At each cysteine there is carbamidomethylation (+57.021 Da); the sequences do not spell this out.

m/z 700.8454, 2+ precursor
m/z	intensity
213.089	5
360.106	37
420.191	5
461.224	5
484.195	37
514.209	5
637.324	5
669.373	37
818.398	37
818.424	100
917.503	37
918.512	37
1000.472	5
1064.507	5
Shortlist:
- GAAHM[+15.9949]VPYAQPSR (probable, 90%)
Mods: oxidation on M5
Monoisotopic mass: 1399.6667 Da
Error: +6.8 ppm
Matched intensity: 60%
Backbone bonds with an ion: 3 of 12
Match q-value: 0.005
Measured neutral mass: 1399.676 Da
Peak assignments:
213.089	5	unknown
360.106	37	unknown
420.191	5	unknown
461.224	5	unknown
484.195	37	b5
514.209	5	unknown
637.324	5	unknown
669.373	37	unknown
818.398	37	unknown
818.424	100	y7
917.503	37	y8
918.512	37	y8 isotope
1000.472	5	unknown
1064.507	5	y9

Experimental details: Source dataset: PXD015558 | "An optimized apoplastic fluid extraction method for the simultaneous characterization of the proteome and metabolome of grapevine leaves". The sample was sourced from Vitis vinifera. Apoplastic fluid from vacuum-infiltrated leaves; proteins precipitated with ammonium acetate in methanol, separated by 1D gel into two fractions, in-gel trypsin digestion; nanoLC425 Eksigent coupled to a TripleTOF 6600, search against NCBI Vitis vinifera. Conditions of this sample: material: leaf apoplastic fluid; extract: apoplastic proteins, methanol/ammonium acetate precipitated, in-gel trypsin digest. Peptides were produced with trypsin as the protease. Instrument for these spectra: TripleTOF 6600.